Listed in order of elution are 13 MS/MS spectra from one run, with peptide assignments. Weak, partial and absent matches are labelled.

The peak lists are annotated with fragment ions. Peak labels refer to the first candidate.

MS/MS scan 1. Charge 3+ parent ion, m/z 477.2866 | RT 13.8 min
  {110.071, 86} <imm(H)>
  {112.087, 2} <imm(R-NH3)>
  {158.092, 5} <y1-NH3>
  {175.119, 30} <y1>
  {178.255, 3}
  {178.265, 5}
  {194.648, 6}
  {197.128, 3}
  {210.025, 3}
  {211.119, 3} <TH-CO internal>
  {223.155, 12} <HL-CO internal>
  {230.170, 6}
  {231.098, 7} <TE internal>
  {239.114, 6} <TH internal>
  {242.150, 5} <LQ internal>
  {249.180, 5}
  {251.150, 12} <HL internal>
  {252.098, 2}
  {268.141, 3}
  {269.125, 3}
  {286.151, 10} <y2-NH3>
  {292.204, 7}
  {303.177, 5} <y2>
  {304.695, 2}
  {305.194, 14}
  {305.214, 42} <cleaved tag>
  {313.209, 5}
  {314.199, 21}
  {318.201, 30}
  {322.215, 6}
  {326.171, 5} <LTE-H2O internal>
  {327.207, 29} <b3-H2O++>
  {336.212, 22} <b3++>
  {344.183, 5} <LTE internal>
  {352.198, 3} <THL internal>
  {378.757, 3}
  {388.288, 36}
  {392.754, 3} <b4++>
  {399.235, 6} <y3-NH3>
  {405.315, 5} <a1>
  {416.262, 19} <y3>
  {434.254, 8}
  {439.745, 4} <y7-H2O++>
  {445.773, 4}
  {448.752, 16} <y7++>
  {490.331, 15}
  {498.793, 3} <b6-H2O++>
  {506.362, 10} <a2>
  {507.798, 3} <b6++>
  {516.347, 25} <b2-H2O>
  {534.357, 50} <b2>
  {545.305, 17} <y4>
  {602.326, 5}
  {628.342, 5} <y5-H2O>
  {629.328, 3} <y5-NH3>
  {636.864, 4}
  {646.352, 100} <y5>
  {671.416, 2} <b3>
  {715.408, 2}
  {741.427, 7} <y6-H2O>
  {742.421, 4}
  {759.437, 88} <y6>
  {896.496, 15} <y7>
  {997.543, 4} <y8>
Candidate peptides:
* K(+304.21)THLTELQR (confidence 85%)
* (+304.21)-KTHLTELQR (confidence 15%)
Too few site-determining ions to place the modification firmly.
PTMs: a TMTpro tag on K1
Protein match: 2-oxoglutarate dehydrogenase complex component E1 (Ogdh, Q60597)
Protein's organism: Mus musculus

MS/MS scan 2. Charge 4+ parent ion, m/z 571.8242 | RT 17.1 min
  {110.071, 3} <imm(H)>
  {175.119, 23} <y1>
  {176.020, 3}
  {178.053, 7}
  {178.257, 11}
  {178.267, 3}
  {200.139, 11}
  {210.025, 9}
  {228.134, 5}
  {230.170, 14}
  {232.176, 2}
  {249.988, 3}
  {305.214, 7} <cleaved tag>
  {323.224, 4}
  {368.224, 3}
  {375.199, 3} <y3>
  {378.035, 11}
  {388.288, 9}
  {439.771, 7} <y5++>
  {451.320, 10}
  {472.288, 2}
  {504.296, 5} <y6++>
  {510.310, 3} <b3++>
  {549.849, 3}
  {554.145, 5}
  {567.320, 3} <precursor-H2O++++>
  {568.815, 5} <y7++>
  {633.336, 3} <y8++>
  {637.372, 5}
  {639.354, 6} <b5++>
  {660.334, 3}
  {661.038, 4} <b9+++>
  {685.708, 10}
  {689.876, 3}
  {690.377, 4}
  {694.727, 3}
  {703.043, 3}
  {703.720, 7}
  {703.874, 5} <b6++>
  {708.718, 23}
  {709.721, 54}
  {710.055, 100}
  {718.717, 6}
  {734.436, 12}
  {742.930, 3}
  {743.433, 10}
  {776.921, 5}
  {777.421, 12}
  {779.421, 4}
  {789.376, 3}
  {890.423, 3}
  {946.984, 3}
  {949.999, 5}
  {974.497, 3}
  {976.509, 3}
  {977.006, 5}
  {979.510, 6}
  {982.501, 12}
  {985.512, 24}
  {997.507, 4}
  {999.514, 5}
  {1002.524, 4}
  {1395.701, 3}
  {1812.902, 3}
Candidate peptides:
* (+304.21)-K(+304.21)H(+15.99)EEEEAK(+304.21)AER (confidence 40%)

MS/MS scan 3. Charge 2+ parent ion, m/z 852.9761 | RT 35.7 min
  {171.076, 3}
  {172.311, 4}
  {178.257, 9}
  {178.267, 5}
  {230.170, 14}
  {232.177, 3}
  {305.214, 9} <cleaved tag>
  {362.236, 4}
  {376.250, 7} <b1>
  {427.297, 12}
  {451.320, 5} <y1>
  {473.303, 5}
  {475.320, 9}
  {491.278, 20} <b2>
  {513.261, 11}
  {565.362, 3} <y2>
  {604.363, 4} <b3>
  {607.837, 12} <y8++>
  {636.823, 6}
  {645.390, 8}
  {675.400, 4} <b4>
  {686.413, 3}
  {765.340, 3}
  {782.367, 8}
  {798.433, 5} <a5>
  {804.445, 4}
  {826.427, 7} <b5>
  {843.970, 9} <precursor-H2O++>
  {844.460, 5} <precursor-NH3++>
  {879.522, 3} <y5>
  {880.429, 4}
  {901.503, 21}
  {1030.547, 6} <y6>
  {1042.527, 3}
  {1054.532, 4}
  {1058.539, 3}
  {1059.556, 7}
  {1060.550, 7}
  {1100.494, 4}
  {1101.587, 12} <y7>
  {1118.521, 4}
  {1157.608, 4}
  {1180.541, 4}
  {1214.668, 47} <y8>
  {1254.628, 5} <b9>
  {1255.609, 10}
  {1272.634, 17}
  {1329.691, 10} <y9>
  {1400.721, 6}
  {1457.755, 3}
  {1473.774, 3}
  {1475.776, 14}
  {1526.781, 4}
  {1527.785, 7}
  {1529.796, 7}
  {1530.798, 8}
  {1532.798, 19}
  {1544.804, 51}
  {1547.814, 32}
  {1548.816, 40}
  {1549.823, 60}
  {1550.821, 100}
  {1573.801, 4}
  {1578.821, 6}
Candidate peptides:
* (+304.21)-ADIAESQVNK(+304.21), carrying a sodium ion in place of a proton (+21.982 Da) at an undetermined site (confidence 90%)

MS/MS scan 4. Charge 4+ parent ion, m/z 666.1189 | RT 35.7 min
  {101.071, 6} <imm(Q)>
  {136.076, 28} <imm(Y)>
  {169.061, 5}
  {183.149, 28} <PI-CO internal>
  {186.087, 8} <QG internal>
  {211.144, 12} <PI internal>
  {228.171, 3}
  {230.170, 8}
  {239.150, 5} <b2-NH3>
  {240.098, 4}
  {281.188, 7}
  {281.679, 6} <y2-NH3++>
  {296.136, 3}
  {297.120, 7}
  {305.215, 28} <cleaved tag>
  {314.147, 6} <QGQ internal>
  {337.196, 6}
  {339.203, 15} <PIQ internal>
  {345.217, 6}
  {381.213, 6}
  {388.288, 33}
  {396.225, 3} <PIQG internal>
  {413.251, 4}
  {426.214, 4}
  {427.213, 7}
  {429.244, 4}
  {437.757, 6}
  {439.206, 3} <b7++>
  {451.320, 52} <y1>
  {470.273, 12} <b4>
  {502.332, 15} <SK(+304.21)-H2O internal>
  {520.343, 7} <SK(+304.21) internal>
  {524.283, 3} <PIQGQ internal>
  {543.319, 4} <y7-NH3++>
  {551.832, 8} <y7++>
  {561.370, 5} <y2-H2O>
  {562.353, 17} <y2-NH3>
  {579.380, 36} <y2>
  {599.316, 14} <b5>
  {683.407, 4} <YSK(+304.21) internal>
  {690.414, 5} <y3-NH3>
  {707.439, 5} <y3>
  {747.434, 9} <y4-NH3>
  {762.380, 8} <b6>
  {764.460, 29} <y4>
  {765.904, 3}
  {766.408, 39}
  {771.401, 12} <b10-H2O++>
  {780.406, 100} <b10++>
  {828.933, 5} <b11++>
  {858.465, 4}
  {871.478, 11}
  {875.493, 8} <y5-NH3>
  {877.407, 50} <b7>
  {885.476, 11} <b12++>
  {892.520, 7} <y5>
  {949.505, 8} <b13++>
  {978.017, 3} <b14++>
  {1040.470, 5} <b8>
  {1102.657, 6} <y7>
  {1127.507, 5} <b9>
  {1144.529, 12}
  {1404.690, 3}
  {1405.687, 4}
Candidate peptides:
* VRVDEYDYSK(+304.21)PIQGQQK(+304.21) (confidence 99%)
PTMs: a TMTpro tag on K10 and a TMTpro tag on K17
Protein match: Succinate dehydrogenase [ubiquinone] flavoprotein subunit, mitochondrial (Sdha, Q8K2B3)
Protein's organism: Mus musculus

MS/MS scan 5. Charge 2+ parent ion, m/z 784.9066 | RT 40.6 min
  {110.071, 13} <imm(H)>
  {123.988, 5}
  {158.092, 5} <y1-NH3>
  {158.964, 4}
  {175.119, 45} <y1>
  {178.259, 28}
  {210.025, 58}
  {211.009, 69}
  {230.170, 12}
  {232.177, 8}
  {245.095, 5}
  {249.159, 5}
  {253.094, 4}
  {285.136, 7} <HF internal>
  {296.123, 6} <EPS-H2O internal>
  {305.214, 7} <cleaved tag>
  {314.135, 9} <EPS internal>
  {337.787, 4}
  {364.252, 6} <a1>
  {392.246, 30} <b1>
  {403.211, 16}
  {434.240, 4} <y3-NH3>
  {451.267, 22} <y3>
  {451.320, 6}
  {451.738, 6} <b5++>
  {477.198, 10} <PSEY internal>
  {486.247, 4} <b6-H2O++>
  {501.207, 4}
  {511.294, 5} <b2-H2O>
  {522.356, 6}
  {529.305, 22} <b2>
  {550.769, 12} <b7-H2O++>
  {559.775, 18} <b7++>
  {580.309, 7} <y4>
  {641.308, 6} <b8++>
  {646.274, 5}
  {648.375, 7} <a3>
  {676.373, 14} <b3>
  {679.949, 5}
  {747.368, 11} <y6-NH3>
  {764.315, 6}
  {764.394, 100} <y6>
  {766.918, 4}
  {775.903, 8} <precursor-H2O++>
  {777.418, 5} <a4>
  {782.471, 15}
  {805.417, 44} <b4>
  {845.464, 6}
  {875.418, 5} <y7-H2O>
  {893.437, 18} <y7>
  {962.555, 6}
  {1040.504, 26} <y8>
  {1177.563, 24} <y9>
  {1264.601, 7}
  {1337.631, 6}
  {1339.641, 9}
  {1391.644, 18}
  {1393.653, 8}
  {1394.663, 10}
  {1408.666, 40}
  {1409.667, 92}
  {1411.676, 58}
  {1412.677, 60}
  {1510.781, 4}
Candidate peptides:
* (+304.21)-SHFEPSEYIR (confidence 99%)
PTMs: a TMTpro tag on the N-terminus
Protein match: Aconitate hydratase, mitochondrial (Aco2, Q99KI0)
Protein's organism: Mus musculus

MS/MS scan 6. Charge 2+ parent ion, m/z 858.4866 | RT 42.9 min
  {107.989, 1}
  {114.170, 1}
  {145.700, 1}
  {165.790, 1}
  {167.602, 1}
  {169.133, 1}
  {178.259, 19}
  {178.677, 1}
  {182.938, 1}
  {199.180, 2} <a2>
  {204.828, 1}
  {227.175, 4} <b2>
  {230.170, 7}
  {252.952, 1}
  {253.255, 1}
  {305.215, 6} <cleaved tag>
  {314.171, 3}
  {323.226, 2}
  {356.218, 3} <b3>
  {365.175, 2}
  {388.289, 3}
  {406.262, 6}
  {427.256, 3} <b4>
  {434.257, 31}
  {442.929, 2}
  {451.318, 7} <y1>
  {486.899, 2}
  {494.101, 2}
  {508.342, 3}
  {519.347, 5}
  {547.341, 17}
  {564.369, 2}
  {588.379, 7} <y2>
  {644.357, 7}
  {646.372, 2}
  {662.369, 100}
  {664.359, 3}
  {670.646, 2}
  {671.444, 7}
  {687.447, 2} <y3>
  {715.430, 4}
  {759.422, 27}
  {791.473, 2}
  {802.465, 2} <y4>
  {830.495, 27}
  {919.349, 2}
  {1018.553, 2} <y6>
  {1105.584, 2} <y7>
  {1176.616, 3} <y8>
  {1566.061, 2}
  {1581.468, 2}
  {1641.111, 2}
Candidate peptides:
* ILEALASSEDVHK(+304.21) (confidence 90%)
PTMs: a TMTpro tag on K13
Protein match: Leucyl-cystinyl aminopeptidase (Lnpep, Q8C129)
Protein's organism: Mus musculus

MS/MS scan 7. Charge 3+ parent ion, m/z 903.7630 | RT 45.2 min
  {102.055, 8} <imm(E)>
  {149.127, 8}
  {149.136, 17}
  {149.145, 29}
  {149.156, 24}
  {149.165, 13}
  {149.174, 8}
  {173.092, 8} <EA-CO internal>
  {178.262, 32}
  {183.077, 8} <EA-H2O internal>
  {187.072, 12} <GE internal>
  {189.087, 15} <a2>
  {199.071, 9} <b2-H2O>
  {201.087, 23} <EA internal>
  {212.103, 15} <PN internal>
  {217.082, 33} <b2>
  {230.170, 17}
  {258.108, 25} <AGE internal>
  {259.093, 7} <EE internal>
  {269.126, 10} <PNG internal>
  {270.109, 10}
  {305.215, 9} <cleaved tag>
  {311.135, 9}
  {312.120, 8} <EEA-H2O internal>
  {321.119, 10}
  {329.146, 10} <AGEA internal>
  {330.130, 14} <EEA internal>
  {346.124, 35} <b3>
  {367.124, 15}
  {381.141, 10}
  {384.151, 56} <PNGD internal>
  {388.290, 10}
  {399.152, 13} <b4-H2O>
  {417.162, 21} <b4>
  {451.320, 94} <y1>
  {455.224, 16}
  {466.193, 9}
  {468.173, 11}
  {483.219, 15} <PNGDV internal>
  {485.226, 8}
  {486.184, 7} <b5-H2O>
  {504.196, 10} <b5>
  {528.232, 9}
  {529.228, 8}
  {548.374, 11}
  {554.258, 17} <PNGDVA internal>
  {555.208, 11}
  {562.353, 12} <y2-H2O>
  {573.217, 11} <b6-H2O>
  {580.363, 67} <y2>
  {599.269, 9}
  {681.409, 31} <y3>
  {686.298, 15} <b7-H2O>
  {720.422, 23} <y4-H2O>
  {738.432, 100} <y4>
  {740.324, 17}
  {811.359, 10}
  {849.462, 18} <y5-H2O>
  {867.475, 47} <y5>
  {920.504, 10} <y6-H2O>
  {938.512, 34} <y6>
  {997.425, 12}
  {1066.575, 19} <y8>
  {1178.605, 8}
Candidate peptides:
* SEEASSLPNGDVAGEAEGAAEGTEK(+304.21) (confidence 90%)
PTMs: a TMTpro tag on K25
Protein match: SH3 domain-binding glutamic acid-rich protein (Sh3bgr, Q9WUZ7)
Protein's organism: Mus musculus

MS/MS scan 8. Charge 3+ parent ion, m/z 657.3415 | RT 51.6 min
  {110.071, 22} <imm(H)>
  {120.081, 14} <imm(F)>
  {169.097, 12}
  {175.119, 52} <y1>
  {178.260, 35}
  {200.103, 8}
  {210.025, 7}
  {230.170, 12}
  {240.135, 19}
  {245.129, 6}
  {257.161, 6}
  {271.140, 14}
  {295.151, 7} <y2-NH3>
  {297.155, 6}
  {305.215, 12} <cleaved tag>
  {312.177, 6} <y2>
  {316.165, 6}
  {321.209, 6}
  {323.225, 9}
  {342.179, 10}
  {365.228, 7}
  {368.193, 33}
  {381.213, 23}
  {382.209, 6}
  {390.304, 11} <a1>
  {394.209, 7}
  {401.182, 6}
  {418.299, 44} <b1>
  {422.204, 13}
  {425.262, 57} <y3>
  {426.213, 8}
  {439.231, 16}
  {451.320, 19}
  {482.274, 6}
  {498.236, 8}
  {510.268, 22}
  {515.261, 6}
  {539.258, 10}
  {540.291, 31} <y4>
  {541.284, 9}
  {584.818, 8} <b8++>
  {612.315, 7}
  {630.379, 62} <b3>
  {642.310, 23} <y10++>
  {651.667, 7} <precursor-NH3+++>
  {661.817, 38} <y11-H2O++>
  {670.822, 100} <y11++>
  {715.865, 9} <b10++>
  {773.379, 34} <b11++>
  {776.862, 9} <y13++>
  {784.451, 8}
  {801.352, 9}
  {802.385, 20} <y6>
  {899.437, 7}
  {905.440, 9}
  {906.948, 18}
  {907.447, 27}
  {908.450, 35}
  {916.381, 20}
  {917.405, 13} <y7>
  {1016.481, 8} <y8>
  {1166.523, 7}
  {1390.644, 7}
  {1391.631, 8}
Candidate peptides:
* (+304.21)-IPDGE(-18.01)RVDFDDIHR (confidence 85%)
PTMs: a TMTpro tag on the N-terminus and dehydration on E5
Protein match: Troponin T, cardiac muscle (Tnnt2, P50752)
Protein's organism: Mus musculus

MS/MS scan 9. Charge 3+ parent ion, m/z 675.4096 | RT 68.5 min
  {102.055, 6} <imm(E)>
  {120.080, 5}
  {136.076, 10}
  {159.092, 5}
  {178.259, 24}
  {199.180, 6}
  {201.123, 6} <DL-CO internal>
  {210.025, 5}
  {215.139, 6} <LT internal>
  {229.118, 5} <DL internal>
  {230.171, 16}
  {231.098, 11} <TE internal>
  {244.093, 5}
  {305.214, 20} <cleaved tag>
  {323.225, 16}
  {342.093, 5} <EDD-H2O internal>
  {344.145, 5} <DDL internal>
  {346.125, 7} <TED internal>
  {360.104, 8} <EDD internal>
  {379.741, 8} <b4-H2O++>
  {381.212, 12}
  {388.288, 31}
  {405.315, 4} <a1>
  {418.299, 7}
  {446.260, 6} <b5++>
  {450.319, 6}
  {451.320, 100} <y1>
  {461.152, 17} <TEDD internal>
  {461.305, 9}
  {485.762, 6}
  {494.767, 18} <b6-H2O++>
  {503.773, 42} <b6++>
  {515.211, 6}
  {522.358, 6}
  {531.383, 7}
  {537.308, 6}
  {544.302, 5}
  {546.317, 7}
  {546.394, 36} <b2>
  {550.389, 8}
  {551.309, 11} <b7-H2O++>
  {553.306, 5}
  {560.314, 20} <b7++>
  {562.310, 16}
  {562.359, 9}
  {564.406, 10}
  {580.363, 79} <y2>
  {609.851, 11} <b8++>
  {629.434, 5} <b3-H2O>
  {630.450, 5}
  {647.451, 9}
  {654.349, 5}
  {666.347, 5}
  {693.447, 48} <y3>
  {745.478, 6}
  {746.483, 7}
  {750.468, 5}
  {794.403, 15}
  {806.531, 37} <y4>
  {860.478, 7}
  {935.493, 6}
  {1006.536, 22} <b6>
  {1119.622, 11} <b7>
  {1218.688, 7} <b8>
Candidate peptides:
* K(+304.21)LTEDDLVLLEK(+304.21) (confidence 95%)
* (+304.21)-KLTEDDLVLLEK(+304.21) (confidence 5%)
Too few site-determining ions to place the modification firmly.
PTMs: a TMTpro tag on K1 and a TMTpro tag on K12
Protein match: Phospholipase A-2-activating protein (Plaa, P27612)
Protein's organism: Mus musculus

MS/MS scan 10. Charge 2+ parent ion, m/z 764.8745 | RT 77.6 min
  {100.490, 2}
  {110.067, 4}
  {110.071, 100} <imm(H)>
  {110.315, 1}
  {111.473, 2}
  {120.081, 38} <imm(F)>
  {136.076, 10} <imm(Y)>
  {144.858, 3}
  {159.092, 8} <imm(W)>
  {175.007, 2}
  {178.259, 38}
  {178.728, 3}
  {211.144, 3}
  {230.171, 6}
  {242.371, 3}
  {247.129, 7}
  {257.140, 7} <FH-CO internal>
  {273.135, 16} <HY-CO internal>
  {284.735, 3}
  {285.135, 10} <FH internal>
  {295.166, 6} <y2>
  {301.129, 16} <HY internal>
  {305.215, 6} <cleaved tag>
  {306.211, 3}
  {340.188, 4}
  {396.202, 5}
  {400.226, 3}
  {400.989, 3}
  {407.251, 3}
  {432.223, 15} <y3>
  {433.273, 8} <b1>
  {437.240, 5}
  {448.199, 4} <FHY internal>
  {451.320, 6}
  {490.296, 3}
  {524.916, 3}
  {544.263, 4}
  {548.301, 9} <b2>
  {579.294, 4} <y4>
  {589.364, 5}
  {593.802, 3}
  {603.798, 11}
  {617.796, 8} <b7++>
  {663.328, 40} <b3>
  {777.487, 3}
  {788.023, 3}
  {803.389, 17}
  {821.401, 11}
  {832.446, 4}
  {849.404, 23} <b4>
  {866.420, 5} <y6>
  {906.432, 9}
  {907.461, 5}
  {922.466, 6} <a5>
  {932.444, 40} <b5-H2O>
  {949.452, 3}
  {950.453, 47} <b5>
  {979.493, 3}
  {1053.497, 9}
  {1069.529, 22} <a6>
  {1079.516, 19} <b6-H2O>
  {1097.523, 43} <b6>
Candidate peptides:
* (+304.21)-QDDWTFHYL (confidence 99%)
PTMs: a TMTpro tag on the N-terminus
Protein match: NADH dehydrogenase [ubiquinone] 1 alpha subcomplex subunit 10, mitochondrial (Ndufa10, Q99LC3)
Protein's organism: Mus musculus

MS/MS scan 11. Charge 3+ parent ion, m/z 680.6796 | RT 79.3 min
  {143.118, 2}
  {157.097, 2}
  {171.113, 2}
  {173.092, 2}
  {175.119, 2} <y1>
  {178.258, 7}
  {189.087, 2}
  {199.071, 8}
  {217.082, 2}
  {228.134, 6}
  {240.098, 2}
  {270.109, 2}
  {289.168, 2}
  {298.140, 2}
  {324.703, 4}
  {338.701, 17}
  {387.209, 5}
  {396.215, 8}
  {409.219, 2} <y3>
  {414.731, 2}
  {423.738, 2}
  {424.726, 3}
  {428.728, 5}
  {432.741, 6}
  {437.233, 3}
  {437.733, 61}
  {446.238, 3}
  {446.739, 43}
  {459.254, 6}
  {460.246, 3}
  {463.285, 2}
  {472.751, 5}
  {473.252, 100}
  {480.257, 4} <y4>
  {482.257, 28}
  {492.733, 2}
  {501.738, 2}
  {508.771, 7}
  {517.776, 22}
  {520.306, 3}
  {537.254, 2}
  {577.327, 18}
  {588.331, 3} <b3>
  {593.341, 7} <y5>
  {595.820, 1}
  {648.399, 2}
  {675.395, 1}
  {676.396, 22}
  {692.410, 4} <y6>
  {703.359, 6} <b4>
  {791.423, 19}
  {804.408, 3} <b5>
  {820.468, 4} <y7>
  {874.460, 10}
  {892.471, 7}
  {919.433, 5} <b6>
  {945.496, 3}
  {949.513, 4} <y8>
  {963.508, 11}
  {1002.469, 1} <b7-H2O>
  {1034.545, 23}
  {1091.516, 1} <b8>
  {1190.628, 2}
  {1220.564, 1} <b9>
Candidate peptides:
* (+304.21)-ET(-18.01)ADTDTAEQVIASFR (confidence 15%)
* (+304.21)-ETAD(-18.01)TDTAEQVIASFR (confidence 10%)
* (+304.21)-E(-18.01)TADTDTAEQVIASFR (confidence 10%)
Too few site-determining ions to place the modification firmly.

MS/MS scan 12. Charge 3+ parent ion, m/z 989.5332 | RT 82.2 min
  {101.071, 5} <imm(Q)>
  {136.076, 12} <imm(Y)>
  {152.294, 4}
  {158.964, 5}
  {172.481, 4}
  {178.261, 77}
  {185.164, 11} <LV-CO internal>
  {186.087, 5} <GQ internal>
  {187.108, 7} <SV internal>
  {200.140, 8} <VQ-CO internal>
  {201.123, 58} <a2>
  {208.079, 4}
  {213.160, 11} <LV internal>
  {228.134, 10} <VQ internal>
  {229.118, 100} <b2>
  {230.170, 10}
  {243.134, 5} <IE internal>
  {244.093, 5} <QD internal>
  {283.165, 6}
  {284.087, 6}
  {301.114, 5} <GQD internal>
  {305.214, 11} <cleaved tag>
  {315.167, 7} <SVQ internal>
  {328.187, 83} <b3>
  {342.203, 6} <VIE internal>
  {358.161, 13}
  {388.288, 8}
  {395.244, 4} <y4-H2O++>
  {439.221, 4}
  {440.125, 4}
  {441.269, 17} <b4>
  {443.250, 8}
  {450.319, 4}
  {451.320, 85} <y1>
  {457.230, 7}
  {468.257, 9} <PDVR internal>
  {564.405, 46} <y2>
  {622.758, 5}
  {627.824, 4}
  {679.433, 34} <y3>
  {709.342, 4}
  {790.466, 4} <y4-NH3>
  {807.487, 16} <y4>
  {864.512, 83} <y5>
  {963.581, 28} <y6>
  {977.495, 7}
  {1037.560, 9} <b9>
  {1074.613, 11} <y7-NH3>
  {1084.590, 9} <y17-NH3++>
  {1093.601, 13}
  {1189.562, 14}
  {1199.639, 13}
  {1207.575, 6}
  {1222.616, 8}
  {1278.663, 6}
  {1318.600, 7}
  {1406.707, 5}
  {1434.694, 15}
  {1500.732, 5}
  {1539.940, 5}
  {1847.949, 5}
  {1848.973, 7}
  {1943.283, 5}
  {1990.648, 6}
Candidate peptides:
* DLVIEPDVRPAFSSYSVQVGQDLK(+304.21) (confidence 90%)
PTMs: a TMTpro tag on K24

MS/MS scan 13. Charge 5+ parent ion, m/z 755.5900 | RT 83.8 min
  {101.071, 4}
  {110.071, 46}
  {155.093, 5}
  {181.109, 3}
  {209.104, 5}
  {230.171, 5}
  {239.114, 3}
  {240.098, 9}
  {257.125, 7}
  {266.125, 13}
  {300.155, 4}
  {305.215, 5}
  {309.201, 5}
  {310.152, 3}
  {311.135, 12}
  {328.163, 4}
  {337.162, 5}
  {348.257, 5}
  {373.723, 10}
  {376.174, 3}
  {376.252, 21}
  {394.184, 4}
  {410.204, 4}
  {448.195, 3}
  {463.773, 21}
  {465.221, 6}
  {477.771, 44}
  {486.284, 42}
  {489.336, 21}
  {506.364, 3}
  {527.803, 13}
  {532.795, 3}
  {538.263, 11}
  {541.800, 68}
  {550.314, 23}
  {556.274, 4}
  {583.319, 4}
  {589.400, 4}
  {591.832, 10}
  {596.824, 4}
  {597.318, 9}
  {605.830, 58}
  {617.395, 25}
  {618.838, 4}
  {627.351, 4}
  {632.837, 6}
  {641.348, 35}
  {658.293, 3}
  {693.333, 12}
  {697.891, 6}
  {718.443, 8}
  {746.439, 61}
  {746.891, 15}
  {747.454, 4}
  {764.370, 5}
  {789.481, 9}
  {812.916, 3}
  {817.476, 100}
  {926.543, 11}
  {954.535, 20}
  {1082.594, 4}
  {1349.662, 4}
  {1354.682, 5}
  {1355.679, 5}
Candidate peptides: unknown

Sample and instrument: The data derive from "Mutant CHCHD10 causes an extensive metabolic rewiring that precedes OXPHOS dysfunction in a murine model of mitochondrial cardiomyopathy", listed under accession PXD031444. The material is from Mus musculus. Sample details: material: heart. Digestion was done with trypsin. Acquired on Orbitrap Fusion Lumos with HCD.